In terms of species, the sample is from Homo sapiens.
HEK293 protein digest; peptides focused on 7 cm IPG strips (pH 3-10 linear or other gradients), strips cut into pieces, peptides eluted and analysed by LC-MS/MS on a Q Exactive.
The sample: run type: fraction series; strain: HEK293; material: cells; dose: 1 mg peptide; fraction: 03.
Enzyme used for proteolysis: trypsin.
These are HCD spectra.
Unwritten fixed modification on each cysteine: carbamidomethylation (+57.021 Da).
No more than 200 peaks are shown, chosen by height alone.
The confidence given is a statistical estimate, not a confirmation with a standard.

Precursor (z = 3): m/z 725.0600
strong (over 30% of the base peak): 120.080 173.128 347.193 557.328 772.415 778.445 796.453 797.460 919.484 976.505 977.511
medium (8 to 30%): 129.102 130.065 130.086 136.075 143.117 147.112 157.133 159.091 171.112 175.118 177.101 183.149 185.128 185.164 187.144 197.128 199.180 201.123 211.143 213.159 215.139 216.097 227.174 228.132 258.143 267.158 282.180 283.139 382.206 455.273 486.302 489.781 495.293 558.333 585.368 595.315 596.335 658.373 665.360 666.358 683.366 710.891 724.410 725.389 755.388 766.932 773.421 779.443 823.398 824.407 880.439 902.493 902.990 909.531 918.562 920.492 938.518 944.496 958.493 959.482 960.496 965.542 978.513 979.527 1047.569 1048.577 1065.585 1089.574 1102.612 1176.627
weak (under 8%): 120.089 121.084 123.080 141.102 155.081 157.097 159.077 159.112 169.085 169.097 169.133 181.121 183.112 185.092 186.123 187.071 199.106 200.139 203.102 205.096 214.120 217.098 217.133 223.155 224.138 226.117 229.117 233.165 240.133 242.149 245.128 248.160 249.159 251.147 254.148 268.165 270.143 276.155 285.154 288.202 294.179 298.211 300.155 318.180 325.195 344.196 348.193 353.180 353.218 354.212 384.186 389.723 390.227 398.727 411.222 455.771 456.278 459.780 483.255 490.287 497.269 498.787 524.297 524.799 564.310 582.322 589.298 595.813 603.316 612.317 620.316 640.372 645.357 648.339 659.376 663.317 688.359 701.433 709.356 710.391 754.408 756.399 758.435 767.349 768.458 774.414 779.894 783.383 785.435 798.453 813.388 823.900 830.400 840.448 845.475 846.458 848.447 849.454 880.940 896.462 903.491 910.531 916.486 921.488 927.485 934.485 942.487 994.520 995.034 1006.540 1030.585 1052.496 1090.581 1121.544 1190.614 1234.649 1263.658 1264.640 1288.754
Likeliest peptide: TPGQVLSLISSLGFNTPIAEK selected as M+1 (90%)
Chemical formula: C98H162N24O31
Calculated mass: 2171.1838 Da
Share of listed intensity explained: 60%
Organism: Homo sapiens
Peak assignments: Imm-F = 120.080; Imm-F isotope = 121.084; y1-H2O = 129.102; y2-NH3²⁺ = 130.065; y1-NH3 = 130.086; y1 = 147.112; internal-PG = 155.081; internal-IA-CO = 157.133; a2 = 171.112; internal-LS-CO = 173.128; internal-GF-CO = 177.101; internal-LS-H2O = 183.112; internal-PI-CO = 183.149; internal-IA = 185.128; internal-VL-CO = 185.164; b2 = 199.106; internal-LI-CO = 199.180; internal-LS = 201.123; internal-GF = 205.096; internal-PI = 211.143; internal-VL = 213.159; internal-NT = 216.097; internal-LI = 227.174; a3 = 228.132; y2-H2O = 258.143; y2 = 276.155; internal-PIA = 282.180; internal-PGQ = 283.139; internal-GQV = 285.154; internal-LGF = 318.180; y3 = 347.193; y3 isotope = 348.193; internal-PGQV = 382.206; b4 = 384.186; internal-PIAE = 411.222; b5 = 483.255; internal-PGQVL = 495.293; y5 = 557.328; y5 isotope = 558.333; internal-PGQVLS = 582.322; b6 = 596.335; y6-H2O = 640.372; y6 = 658.373; y6 isotope = 659.376; b7-H2O = 665.360; b7-H2O isotope = 666.358; b7 = 683.366; y7-H2O = 754.408; y7-NH3 = 755.388; a8 = 768.458; y7 = 772.415; y7 isotope = 773.421; b8-H2O = 778.445; b8-H2O isotope = 779.443; b8 = 796.453; b8 isotope = 797.460; y16²⁺ = 845.475; b9 = 909.531; b9 isotope = 910.531; y8 = 919.484; y8 isotope = 920.492; y8 2nd isotope = 921.488; y9-H2O = 958.493; y9-NH3 = 959.482; y9 = 976.505; y9 isotope = 977.511; y9 2nd isotope = 978.513; b11-H2O = 1065.585; y10 = 1089.574; y10 isotope = 1090.581; y11 = 1176.627; y12 = 1263.658